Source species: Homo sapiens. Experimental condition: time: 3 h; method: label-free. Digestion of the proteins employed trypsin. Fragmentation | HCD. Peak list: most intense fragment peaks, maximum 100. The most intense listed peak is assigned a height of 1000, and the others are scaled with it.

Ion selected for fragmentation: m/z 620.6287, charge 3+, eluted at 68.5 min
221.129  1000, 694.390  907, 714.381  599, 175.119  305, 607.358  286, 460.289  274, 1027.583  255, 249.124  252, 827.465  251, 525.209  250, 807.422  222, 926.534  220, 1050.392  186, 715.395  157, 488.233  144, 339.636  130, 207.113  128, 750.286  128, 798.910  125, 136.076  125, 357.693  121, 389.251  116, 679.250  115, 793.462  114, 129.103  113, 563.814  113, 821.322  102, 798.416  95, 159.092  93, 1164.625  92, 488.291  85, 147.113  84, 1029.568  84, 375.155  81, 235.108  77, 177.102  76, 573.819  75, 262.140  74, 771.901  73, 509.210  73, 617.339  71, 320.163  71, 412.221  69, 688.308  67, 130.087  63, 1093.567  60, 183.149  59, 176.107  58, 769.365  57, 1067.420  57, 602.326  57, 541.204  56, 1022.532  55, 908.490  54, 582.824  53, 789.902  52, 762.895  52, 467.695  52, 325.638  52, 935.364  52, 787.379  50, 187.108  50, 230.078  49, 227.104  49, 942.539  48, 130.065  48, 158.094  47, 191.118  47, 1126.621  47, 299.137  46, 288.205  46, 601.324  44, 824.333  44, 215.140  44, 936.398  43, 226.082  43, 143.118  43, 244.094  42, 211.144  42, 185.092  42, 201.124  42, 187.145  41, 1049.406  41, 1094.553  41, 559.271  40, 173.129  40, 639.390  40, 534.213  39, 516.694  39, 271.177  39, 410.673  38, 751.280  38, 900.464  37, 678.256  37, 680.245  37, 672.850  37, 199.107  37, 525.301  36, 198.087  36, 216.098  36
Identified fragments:
y1 +R	175.119
y2 +I	288.205
y3 +T	389.251
y4 +A	460.289
y5 +F	607.358
y6 +S	694.390
y7 +V	793.462
y8 +D	908.490
y9 +N	1022.532
y10 +A	1093.567
b2 +QD	244.094
b9	1067.420
b9++	534.213
y1-NH3	158.094
y2-NH3	271.177
b2-H2O	226.082
b4-H2O	541.204
b5-NH3	679.250
b5-H2O++	339.636
b6-NH3	750.286
b6-H2O++	375.155
b7-NH3	821.322
b7-H2O++	410.673
b8-NH3	935.364
b8-H2O++	467.695
b9-H2O	1049.406
b9-NH3	1050.392
b9-H2O++	525.209
a2	216.098
internal FAT	320.163
W immonium	159.092
Assignment: QDWEHAANDVSFATIR [99%]
Modified residues: none
Theoretical neutral mass: 1858.8598 Da
Source protein: Signal transducer and activator of transcription 1-alpha/beta (STAT1, P42224)
Residues: 41-56
Organism: Homo sapiens
Observed mass: 1858.864 Da
Probable second peptide in the scan: IPSNILLPEDK, charge 2, m/z 619.85; its peaks: y1 147.113, b2 211.144, y2 262.140, b4 412.221, y4 488.233, b5 525.301, y5 601.324